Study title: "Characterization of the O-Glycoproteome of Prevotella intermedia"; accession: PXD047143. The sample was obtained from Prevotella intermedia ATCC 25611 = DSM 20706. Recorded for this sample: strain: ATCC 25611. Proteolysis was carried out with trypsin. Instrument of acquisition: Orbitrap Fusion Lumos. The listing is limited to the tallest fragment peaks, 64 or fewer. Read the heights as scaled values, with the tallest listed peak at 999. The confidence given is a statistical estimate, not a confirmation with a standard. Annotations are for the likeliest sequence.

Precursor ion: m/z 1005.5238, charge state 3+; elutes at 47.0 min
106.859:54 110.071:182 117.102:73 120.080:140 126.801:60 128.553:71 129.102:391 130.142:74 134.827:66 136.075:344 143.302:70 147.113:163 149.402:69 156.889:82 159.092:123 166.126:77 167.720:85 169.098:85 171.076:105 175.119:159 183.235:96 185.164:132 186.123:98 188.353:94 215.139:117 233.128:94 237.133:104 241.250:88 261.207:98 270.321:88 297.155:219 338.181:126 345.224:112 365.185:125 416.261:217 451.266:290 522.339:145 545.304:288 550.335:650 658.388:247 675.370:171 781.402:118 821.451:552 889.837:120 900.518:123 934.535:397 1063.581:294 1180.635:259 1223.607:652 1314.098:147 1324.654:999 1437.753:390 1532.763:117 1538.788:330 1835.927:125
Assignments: 175.12 = y1 +R, 345.22 = y3 +GI, 416.26 = y4 +A, 545.30 = y5 +E, 658.39 = y6 +L, 821.45 = y7 +Y, 934.54 = y8 +L, 1063.58 = y9 +E, 1223.61 = y10 +C[+57.0215], 1324.65 = y11 +T, 1538.79 = y13 +TL, 451.27 = b4, 550.34 = b5 +V, 1180.64 = b10, 185.16 = a2, 522.34 = a5, 169.10 = internal PA, 215.14 = internal LT, 237.13 = internal HV, 297.16 = internal PAQ, 338.18 = internal THV, 110.07 = immonium H, 120.08 = immonium F, 136.08 = immonium Y
Top candidate: VLTHVPKEEFPAQTLTC[+57.0215]ELYLEAGIR - almost certain
Modifications: carbamidomethylation on C17 | Theoretical neutral mass: 3013.5583 Da | Error: -2.9 ppm | Explained intensity: 66% | Cleavages seen: 14 of 25 | Observed mass: 3013.550 Da | Order not fixed by the main ion series: V1-H4, P6-F10, P11-Q13, T14-L15, G24-I25